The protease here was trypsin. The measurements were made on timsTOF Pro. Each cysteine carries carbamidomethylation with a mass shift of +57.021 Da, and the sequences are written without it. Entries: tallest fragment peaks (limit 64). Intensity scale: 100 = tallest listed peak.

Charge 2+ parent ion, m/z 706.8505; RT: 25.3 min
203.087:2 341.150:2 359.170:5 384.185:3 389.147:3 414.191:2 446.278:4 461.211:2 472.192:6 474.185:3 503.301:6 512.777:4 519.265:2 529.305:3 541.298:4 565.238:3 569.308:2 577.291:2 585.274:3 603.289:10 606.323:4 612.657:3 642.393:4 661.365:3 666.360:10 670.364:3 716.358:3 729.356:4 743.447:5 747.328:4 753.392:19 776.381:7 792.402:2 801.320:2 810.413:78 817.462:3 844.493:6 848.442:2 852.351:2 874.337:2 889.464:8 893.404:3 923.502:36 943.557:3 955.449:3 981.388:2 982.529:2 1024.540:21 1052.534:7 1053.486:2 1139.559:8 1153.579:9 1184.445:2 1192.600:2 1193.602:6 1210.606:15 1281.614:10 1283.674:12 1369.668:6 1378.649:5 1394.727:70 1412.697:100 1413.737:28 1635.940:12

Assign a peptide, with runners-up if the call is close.
MAADTLGSYGSLAR
Certainty: firm
Next best: none

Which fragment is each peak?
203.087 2 b2
341.150 2 ?
359.170 5 ?
384.185 3 ?
389.147 3 b4
414.191 2 ?
446.278 4 y4
461.211 2 ?
472.192 6 b5-H2O
474.185 3 ?
503.301 6 y5
512.777 4 y10(2+)
519.265 2 ?
529.305 3 ?
541.298 4 ?
565.238 3 ?
569.308 2 ?
577.291 2 ?
585.274 3 b6-H2O
603.289 10 b6
606.323 4 ?
612.657 3 ?
642.393 4 ?
661.365 3 ?
666.360 10 y6
670.364 3 ?
716.358 3 ?
729.356 4 ?
743.447 5 ?
747.328 4 b8
753.392 19 y7
776.381 7 ?
792.402 2 y8-H2O
801.320 2 ?
810.413 78 y8
817.462 3 ?
844.493 6 ?
848.442 2 ?
852.351 2 ?
874.337 2 ?
889.464 8 ?
893.404 3 ?
923.502 36 y9
943.557 3 ?
955.449 3 ?
981.388 2 ?
982.529 2 ?
1024.540 21 y10
1052.534 7 ?
1053.486 2 ?
1139.559 8 y11
1153.579 9 ?
1184.445 2 ?
1192.600 2 y12-H2O
1193.602 6 y12-NH3
1210.606 15 y12
1281.614 10 ?
1283.674 12 ?
1369.668 6 ?
1378.649 5 ?
1394.727 70 ?
1412.697 100 prec
1413.737 28 ?
1635.940 12 ?

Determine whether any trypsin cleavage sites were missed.
The peptide contains none.

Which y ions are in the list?
y4, y5, y6, y7, y8, y9, y10, y11 and y12.